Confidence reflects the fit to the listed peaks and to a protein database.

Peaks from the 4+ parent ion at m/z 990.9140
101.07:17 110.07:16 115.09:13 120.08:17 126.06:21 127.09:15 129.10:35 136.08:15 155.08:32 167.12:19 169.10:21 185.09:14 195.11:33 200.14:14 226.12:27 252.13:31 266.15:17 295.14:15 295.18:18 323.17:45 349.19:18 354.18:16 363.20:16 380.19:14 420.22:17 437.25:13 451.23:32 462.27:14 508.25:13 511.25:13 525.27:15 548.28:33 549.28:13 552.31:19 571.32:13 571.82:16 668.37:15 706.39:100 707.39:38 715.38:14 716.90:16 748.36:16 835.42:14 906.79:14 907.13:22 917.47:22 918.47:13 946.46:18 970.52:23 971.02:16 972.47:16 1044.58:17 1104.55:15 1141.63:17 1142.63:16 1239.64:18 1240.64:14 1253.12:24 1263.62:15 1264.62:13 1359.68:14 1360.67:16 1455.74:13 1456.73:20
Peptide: no reliable match

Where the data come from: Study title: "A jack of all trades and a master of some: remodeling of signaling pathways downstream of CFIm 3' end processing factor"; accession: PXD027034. Sample origin: Homo sapiens. Experimental condition: material: cultured cells (cell line). Data were collected on Q Exactive HF. Fragment m/z values are accurate only to about 0.5.